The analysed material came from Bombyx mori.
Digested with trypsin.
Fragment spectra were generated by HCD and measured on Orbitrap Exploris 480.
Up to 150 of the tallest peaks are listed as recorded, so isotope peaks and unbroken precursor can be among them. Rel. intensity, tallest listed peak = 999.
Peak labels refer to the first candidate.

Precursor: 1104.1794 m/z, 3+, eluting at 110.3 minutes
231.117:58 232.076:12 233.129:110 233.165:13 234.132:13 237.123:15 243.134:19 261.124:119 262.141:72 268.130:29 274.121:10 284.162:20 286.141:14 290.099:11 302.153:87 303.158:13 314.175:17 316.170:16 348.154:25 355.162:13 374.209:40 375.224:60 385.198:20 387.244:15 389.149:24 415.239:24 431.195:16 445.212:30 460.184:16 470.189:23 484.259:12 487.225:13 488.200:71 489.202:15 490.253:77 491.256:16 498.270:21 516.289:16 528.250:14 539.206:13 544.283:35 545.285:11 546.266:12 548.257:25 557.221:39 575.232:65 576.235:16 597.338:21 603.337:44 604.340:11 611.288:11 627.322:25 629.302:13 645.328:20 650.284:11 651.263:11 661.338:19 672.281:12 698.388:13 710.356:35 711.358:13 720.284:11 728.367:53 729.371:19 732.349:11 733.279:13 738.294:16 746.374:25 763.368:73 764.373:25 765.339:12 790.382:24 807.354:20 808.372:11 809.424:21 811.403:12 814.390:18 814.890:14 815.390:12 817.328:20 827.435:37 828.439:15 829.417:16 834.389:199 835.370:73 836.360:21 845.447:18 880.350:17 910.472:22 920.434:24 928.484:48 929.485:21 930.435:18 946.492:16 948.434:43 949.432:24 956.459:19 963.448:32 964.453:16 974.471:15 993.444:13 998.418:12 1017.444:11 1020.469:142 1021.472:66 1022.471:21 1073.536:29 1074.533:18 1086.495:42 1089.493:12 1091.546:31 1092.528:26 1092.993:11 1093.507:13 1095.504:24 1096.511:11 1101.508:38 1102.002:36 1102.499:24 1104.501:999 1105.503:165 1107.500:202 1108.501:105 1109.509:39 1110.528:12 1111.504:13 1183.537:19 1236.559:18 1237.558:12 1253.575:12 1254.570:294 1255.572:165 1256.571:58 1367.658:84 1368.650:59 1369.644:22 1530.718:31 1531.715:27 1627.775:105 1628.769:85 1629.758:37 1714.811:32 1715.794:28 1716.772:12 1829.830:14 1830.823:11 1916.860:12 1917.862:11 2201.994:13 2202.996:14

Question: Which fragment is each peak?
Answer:
ion	m/z
b_2	231.117
internal-AC(+57.02)	232.076
internal-YP-CO	233.129
internal-YP-CO iso1	234.132
internal-LE	243.134
internal-YP	261.124
y_2	262.141
internal-PTS-H2O	268.130
internal-C(+57.02)L	274.121
internal-PTS	286.141
internal-SSD	290.099
b_3	302.153
b_3 iso1	303.158
internal-MAL	316.170
internal-SPY	348.154
internal-PYI	374.209
y_3	375.224
a_4	387.244
internal-C(+57.02)LD	389.149
b_4	415.239
internal-MALE	445.212
internal-PTSSD	488.200
internal-PTSSD iso1	489.202
y_4	490.253
y_4 iso1	491.256
a_5	516.289
b_5	544.283
b_5 iso1	545.285
internal-PTSSDS	575.232
internal-PTSSDS iso1	576.235
y_5	603.337
y_5 iso1	604.340
b_6-H2O	627.322
b_6	645.328
b_7-H2O	728.367
b_7-H2O iso1	729.371
b_7	746.374
y_6	763.368
y_6 iso1	764.373
y_14++	814.390
y_14++ iso1	814.890
y_14++ iso2	815.390
b_8-H2O	827.435
b_8-H2O iso1	828.439
b_8	845.447
b_9-H2O	928.484
b_9-H2O iso1	929.485
b_9	946.492
y_8	963.448
y_8 iso1	964.453
y_18-H2O++	993.444
y_9	1020.469
y_9 iso1	1021.472
y_9 iso2	1022.471
y_10-H2O	1089.493
b_10-H2O	1091.546
y_20-NH3++	1092.993
y_20++	1101.508
y_20++ iso1	1102.002
y_20++ iso2	1102.499
y_10	1107.500
y_10 iso1	1108.501
y_10 iso2	1109.509
y_11-H2O	1236.559
y_11-H2O iso1	1237.558
y_11	1254.570
y_11 iso1	1255.572
y_11 iso2	1256.571
y_12	1367.658
y_12 iso1	1368.650
y_12 iso2	1369.644
y_13	1530.718
y_13 iso1	1531.715
y_14	1627.775
y_14 iso1	1628.769
y_15	1714.811
y_16	1829.830
y_16 iso1	1830.823
y_17	1916.860
y_17 iso1	1917.862
y_20	2201.994
y_20 iso1	2202.996

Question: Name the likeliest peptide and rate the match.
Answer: VMALETTVTYPTSSDSPYIFSGEAC(+57.02)LDLDK
Estimated probability: 0.90

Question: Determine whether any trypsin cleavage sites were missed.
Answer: There are none.

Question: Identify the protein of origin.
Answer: Apolipophorins (A0A8R2AHC4), residues 2154 to 2183 (other genes whose proteins hold it: 2).